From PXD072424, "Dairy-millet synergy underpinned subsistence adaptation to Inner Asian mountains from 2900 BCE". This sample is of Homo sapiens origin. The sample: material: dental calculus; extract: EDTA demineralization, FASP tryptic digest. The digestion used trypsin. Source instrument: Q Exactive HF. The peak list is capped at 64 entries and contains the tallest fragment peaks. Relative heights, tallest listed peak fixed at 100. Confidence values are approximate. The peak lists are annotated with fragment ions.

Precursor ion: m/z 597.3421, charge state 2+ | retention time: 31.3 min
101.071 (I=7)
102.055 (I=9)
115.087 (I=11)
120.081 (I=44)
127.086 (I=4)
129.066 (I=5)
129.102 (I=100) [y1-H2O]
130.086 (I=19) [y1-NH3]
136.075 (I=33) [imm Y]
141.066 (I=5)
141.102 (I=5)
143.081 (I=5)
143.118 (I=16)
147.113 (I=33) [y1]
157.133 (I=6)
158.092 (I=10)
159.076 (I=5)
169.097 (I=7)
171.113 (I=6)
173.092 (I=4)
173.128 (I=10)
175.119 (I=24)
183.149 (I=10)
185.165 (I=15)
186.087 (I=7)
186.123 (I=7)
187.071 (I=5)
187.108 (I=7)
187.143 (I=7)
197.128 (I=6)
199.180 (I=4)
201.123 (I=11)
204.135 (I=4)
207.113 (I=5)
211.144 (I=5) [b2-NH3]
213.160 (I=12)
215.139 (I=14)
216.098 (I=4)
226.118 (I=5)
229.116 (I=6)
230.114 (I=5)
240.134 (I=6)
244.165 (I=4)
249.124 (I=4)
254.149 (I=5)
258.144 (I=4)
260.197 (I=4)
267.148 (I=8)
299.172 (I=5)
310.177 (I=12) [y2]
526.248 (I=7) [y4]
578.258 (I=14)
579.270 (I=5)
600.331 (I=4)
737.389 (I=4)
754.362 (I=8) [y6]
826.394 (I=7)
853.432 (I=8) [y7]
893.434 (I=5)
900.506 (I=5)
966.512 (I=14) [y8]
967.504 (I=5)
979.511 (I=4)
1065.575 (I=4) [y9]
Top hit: KVLVLDTDYK (0.99)
Modifications: none; Matched intensity: 37%; Backbone bonds with an ion: 7 of 9; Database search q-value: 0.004; Precursor neutral mass: 1192.670 Da; Residues the ladder does not order: L5-D6, T7-D8